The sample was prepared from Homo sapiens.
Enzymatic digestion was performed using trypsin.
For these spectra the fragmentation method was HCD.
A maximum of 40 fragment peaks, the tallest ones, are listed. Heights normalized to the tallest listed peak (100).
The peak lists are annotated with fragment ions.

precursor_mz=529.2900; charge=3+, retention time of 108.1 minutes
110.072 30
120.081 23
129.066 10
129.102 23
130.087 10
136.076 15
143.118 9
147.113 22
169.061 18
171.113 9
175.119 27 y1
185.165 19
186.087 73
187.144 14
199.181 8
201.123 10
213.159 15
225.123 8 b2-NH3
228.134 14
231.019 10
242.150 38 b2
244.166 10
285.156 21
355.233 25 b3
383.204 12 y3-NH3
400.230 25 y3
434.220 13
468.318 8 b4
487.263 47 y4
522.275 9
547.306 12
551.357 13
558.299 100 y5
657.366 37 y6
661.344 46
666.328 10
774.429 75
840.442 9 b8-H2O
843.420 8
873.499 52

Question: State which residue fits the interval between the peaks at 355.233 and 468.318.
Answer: The spacing of 113.085 matches leucine or isoleucine (L/I), whose residue mass is 113.084.

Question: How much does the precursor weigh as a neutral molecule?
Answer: By the relation M = (m/z − 1.00728) × 3, M is 1584.848 Da.

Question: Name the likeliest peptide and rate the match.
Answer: IQIISTDSAVASPQR
Posterior probability: 99%
Could also be: none in contention

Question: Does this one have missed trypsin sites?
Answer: No site was missed.

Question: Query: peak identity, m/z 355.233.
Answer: Peak m/z 355.233 -> b3: the first 3 residues (IQI), charge 1+.

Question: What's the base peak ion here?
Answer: m/z 558.299 is due to y5, that is, the last 5 residues (ASPQR), charge 1+.

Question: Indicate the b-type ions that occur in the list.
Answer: b2, b3 and b4.